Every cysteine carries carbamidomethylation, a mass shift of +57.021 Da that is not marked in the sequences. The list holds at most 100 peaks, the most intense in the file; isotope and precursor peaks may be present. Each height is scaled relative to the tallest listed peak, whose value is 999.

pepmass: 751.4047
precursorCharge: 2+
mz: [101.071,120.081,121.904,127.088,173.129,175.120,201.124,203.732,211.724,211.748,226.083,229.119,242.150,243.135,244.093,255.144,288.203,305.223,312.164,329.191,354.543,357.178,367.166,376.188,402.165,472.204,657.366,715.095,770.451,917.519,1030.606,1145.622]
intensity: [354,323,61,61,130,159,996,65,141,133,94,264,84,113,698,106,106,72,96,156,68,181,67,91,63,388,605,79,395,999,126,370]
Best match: DIQDIFLGTGLGPR
Confidence: almost certain
Other candidates: n/a
Modifications: none | Mass error: +0.8 ppm | Matched intensity: 84% | Bond coverage: 8 of 13 | From protein: Chromosome partition protein Smc (smc, Q0KA09) | Protein positions: 126-139 | Organism: Cupriavidus necator | Residues the ladder does not order: D1-I2, G8-L11, G12-P13
What each peak is: 101.071 imm Q | 120.081 imm F | 175.120 y1 | 201.124 a2 | 229.119 b2 | 242.150 int IQ | 244.093 int QD | 255.144 y2-NH3 | 312.164 y3-NH3 | 329.191 y3 | 357.178 b3 | 376.188 int DIF | 472.204 b4 | 657.366 y7 | 770.451 y8 | 917.519 y9 | 1030.606 y10 | 1145.622 y11

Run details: Origin (species): Cupriavidus necator H16. Sample details: strain: Re2058/pCB113 (derived from H16); material: promoter pull-down eluate from crude protein extract; medium: mineral salts medium with canola oil and urea; treatment: promoter DNA pull-down. The peptides result from digestion with trypsin. Acquired on Q Exactive HF. Multiply charged fragments may be listed at their singly charged m/z, since the data were charge-deconvoluted.